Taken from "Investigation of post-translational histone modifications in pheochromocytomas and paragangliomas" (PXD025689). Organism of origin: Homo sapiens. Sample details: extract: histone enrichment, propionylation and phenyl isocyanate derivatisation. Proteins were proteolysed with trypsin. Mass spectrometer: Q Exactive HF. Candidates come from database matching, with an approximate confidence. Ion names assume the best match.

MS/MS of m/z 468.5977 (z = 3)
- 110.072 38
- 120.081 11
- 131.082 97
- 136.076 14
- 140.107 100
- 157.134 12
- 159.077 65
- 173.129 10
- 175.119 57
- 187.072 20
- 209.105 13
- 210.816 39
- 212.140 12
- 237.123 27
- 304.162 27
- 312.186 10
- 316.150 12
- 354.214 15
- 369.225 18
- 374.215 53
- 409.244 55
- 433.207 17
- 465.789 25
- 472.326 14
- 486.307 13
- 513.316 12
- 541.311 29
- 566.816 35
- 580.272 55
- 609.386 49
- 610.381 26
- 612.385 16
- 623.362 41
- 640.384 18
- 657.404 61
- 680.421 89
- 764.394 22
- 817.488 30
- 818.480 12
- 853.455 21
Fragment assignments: 175.119 y1; 472.326 y3; 609.386 y4; 680.421 y5; 817.488 y6; 409.244 y6++; 465.789 y7++; 566.816 y9++; 623.362 y10++; 159.077 b2; 131.082 a2; 209.105 internal HA; 316.150 internal LSD; 110.072 immonium H
Possible identities:
1) SALSDLHAHK(prop)LR | 0.90
Modifications: propionylation on K10; Chemical formula: C61H102N20O18; Monoisotopic mass: 1402.7681 Da; Explained intensity: 48%; Cleavages seen: 8 of 11; Protein: Hemoglobin subunit alpha (HBA1, P69905); Position in protein: 82-93; Protein's organism: Homo sapiens; Stretches of unproven order: S1-A2, S4-D5, K10-L11